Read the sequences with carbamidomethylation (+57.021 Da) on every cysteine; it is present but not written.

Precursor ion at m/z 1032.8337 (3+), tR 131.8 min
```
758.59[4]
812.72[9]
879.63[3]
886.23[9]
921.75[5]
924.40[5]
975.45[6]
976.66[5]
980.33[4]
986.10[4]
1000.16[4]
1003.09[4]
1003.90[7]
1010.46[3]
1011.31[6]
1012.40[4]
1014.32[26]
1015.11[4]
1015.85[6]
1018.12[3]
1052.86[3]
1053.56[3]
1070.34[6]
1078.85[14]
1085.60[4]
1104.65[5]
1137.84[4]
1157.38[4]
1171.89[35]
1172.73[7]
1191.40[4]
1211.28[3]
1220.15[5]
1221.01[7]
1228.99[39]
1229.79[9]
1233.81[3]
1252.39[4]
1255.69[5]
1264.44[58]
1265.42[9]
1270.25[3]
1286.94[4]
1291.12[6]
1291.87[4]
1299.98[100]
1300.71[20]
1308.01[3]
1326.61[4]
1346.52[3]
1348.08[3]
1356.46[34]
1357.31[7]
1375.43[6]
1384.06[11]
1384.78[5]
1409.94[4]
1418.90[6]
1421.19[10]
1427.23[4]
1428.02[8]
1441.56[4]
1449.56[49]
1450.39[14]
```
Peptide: AQGEIAANWEGQAFSRFEEQFQQLSPK
Certainty: confident
Lower-ranked matches: none found
Modifications: none
Chemical formula: C138H202N38O44
Error: +1.8 ppm
Explained intensity: 60%
Cleavages seen: 13 of 26
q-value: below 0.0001
From protein: Type VII secretion system extracellular protein A (esxA, P0C046)
Observed mass: 3095.479 Da
Residues whose order the peaks leave open: A1-Q2, G3-E4, G11-A13, S15-E18, Q20-L24, S25-K27
Annotation:
| m/z | ion |
|---|---|
| 812.72 | y13²⁺ |
| 886.23 | y14²⁺ |
| 975.45 | y8 |
| 1014.32 | y17²⁺ |
| 1078.85 | y18²⁺ |
| 1104.65 | y9 |
| 1171.89 | y19²⁺ |
| 1228.99 | y20²⁺ |
| 1264.44 | y21²⁺ |
| 1299.98 | y22²⁺ |
| 1326.61 | b13 |
| 1356.46 | y23²⁺ |
| 1384.06 | b24²⁺ |
| 1449.56 | y25²⁺ |

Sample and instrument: Biological source: Staphylococcus aureus subsp. aureus str. Newman. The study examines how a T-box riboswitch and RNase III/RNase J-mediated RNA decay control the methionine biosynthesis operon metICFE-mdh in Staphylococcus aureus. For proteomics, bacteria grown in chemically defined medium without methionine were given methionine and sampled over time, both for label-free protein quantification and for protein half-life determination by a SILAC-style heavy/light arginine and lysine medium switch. Sample conditions: strain: Newman; material: cells; medium: chemically defined medium without methionine; treatment: methionine addition after methionine deprivation; dose: 10 mM methionine; time: 60 min after methionine addition; method: Orbitrap Elite, label-free. Digestion enzyme: trypsin. Fragmentation type: CID. Fragment m/z values are accurate only to about 0.5.